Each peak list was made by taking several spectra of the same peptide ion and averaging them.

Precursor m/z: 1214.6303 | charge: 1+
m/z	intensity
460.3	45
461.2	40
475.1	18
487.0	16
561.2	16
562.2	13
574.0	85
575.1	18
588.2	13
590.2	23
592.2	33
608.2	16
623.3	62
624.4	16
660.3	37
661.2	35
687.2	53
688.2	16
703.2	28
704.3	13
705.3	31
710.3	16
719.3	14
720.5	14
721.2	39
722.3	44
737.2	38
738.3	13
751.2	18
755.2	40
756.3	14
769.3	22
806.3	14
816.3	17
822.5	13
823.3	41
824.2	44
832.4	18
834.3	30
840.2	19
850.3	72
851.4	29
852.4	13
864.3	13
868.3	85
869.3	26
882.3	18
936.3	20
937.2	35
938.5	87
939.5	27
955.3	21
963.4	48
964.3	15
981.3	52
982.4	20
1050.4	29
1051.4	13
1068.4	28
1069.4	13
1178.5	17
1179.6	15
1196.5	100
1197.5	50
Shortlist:
* FESEVYILSK (confidence 0.99)
Molecular formula: C57H87N11O18; Calculated mass: 1213.6231 Da; Matched intensity: 54%
Identified fragments: y4 at 460.3; y5 at 623.3; y6 at 722.3; y8 at 938.5; b5 at 592.2; b6 at 755.2; b7 at 868.3; b8 at 981.3; b9 at 1068.4; y6-NH3 at 705.3; b5-H2O at 574.0; b6-H2O at 737.2; b7-H2O at 850.3; b8-H2O at 963.4; b9-H2O at 1050.4; parent-H2O at 1196.5; b5-H2O+i at 575.1; y5+i at 624.4; b6-H2O+i at 738.3; b6+i at 756.3; b7+i at 869.3; y8+i at 939.5; b8-H2O+i at 964.3; b8+i at 982.4; b9-H2O+i at 1051.4; b9+i at 1069.4

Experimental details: The sample originates from Escherichia coli. Method used for fragmentation: CID. MS2 resolution: low (0.5 m/z tolerance).